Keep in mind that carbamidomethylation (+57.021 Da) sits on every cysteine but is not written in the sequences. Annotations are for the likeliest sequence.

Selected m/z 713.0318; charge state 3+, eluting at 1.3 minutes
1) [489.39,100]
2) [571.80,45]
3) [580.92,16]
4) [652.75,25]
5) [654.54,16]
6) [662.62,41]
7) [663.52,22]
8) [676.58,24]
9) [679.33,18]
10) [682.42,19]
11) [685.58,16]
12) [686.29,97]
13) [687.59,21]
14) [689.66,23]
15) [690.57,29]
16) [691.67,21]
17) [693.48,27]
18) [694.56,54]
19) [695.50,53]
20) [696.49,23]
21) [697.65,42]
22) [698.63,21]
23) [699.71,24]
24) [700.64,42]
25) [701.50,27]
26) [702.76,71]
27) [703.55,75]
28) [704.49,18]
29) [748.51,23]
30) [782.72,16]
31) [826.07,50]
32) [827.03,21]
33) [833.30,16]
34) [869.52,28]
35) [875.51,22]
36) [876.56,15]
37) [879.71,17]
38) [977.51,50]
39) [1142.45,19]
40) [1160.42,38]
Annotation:
- 977.51: y9
- 489.39: y9^2
- 652.75: y12^2
- 782.72: y14^2
- 833.30: b8
- 1160.42: b11
- 580.92: b11^2
- 571.80: b11-H2O^2
Suggested sequence: LDSEGAEMLTIPGNPPNLLR (weak, 60%)
Neutral mass: 2136.074 Da

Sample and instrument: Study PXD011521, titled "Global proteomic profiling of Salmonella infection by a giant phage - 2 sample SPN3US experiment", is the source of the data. The digestion used trypsin. Spectrometer: LTQ Orbitrap Velos. Fragment m/z values are accurate only to about 0.5.